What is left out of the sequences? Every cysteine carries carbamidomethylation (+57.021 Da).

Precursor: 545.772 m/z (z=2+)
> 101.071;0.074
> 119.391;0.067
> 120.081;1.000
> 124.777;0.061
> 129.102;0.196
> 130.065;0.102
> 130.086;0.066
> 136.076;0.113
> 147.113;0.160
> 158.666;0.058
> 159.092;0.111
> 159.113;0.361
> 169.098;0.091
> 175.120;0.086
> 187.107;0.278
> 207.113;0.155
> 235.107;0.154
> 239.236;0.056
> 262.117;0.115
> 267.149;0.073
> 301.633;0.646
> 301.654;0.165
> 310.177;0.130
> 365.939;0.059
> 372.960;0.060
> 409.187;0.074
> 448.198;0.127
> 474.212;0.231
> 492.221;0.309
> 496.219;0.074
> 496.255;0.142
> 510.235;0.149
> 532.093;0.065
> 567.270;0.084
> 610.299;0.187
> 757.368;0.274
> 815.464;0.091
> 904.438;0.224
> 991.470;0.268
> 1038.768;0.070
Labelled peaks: 147.11 (y1), 310.18 (y2), 496.26 (y3), 610.30 (y4), 757.37 (y5), 904.44 (y6), 991.47 (y7), 187.11 (b2), 129.10 (y1-H2O), 130.09 (y1-NH3), 169.10 (b2-H2O), 159.11 (a2), 207.11 (SF-CO internal), 235.11 (SF internal), 262.12 (FN internal), 409.19 (FFN internal), 448.20 (FNW internal), 496.22 (SFFN internal), 120.08 (F immonium), 136.08 (Y immonium), 159.09 (W immonium)
Assignment: VSFFNWYK, 0.99
Modifications: none
Molecular formula: C56H71N11O12
Intensity explained: 63%
Residues the ladder does not order: none

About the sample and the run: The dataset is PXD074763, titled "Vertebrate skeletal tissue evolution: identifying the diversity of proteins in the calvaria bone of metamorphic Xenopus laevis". The sample analysed here came from Xenopus laevis. Proteins were cut into peptides with trypsin. Peptides were fragmented with HCD and the spectra were recorded on Q Exactive HF-X.